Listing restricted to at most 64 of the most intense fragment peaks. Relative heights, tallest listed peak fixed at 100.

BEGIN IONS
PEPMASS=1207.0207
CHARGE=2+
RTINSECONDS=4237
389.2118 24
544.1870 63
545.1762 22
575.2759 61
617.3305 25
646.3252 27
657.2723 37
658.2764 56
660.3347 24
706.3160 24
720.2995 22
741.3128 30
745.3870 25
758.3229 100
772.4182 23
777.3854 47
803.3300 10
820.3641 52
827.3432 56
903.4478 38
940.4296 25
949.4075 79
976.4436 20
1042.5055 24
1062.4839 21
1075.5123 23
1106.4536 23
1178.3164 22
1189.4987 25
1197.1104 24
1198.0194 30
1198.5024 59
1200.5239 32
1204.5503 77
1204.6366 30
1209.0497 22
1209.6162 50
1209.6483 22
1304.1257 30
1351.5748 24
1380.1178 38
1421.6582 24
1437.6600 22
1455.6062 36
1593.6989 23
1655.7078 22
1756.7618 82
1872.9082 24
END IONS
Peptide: (ac)-NEEELTSLDDYIENMGENQK
Confidence: very likely
Not ruled out: n/a
Modified residues: acetylation on the N-terminus
Elemental formula: C99H153N25O43S
Calculated mass: 2412.0275 Da
Mass error: -0.3 ppm
Share of listed intensity explained: 49%
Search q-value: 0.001
Residues whose order the peaks leave open: N1-E4, S7-L8, D9-Y11, G16-E17, N18-K20
Assignments: y3 (389.2118); b4 (544.1870); y5 (575.2759); b5 (657.2723); y6 (706.3160); b6 (758.3229); y7-17 (803.3300); y7 (820.3641); b7-18 (827.3432); b8-18 (940.4296); y8 (949.4075); y9 (1062.4839); precursor-18^2 (1198.0194); precursor-17^2 (1198.5024); b11 (1351.5748); y12 (1455.6062); b13 (1593.6989); y14 (1655.7078); y15 (1756.7618)

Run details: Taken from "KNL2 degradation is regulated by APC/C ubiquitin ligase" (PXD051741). The biological material was derived from Arabidopsis thaliana. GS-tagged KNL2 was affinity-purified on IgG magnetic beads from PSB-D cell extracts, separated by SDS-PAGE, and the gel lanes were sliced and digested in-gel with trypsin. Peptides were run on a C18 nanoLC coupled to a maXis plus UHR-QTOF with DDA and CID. Sample conditions: extract: IgG bead affinity purification, in-gel tryptic digest. The digesting enzyme was trypsin. Run on maXis.